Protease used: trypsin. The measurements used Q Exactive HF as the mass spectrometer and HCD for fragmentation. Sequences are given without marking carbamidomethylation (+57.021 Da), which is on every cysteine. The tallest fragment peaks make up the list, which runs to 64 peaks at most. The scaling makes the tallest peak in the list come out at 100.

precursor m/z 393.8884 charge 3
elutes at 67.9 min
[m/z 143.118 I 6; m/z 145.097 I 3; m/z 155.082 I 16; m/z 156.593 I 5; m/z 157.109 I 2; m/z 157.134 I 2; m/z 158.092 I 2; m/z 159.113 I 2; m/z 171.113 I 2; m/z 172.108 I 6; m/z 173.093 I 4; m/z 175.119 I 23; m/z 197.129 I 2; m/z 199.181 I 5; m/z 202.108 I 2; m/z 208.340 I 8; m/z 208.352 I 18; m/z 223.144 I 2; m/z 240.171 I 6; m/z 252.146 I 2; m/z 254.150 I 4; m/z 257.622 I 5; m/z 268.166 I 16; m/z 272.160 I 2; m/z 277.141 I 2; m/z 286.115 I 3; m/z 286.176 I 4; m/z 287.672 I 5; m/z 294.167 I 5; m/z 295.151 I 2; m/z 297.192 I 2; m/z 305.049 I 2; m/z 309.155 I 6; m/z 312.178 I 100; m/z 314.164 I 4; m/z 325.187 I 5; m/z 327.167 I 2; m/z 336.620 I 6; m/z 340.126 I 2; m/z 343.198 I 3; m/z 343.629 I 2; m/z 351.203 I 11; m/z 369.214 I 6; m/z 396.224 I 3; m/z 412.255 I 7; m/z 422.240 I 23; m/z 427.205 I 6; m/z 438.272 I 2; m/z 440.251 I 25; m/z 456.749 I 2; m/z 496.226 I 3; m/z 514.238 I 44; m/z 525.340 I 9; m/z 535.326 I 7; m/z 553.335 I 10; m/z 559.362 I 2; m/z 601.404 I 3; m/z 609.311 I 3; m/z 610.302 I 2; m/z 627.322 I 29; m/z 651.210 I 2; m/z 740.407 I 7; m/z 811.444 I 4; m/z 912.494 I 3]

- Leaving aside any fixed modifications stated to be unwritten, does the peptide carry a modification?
  No reportable modification.

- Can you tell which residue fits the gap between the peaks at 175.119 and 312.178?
  Between the peaks lies a gap of 137.059, matching histidine (H), for which the residue mass is 137.059.

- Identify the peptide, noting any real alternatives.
  PGLTALLSDHR, secure

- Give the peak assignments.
  143.118 GL-CO internal, 145.097 TA-CO internal, 155.082 b2, 156.593 y2^2+, 157.109 y1-H2O, 158.092 y1-NH3, 171.113 GL internal, 173.093 TA internal, 175.119 y1, 240.171 a3, 254.150 GLT-H2O internal, 257.622 y4^2+, 268.166 b3, 272.160 GLT internal, 286.176 LTA internal, 294.167 y2-H2O, 295.151 y2-NH3, 312.178 y2, 314.164 y5^2+, 340.126 SDH internal, 343.198 GLTA internal, 351.203 b4-H2O, 369.214 b4, 412.255 a5, 422.240 b5-H2O, 427.205 y3, 440.251 b5, 456.749 y8^2+, 496.226 y4-H2O, 514.238 y4, 525.340 a6, 535.326 b6-H2O, 553.335 b6, 609.311 y5-H2O, 627.322 y5, 740.407 y6, 811.444 y7, 912.494 y8